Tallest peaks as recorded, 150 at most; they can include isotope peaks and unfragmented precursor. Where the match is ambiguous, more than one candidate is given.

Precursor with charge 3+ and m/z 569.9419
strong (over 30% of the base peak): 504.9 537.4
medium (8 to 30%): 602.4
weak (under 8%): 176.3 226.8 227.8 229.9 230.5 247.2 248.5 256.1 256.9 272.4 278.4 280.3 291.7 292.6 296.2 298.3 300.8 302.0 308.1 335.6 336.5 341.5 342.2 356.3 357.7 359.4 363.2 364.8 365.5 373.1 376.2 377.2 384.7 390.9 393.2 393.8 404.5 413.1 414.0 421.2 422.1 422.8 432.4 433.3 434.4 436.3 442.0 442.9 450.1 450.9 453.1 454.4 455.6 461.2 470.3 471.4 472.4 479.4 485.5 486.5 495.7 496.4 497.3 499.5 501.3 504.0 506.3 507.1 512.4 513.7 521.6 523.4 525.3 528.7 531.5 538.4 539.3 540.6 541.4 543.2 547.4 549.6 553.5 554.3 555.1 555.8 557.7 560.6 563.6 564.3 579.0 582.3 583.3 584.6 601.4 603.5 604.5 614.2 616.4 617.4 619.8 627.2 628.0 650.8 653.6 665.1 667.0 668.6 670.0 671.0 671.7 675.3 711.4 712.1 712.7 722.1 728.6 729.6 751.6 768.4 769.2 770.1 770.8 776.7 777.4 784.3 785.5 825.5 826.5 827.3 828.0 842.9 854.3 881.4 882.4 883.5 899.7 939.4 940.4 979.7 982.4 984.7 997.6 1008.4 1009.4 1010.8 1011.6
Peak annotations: 302.0 y3 2+ | 376.2 y1 | 377.2 y1 isotope | 413.1 b7 2+ | 442.0 b8 2+ | 470.3 b9 2+ | 499.5 y8 2+ | 504.9 b10-H3PO4 2+ | 537.4 p-H3PO4 3+ | 602.4 y3 or b11 2+
Best candidate: (+229.16)-SHGAEGGGGS(+79.97)PEK(+229.16)
Certainty: almost certain, 99%
Competing matches: none close
Elemental formula: C62[13C]8H113N18[15N]2O27P
Error: +0.5 ppm
Matched intensity: 72%
Backbone bonds with an ion: 6 of 12
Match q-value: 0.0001
Measured neutral mass: 1706.804 Da

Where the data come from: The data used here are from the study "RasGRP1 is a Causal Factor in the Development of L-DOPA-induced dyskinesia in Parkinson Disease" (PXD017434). The sample derives from Mus musculus. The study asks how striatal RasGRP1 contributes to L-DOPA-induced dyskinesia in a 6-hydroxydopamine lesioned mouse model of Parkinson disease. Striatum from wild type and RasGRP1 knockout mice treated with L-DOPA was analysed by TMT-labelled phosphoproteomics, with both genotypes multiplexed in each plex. Sample details: material: striatum; treatment: L-DOPA; extract: phosphopeptide enrichment (Fe-NTA). The peptides result from digestion with trypsin. Instrument: Orbitrap Fusion, CID. Fragment tolerance: 0.5 m/z.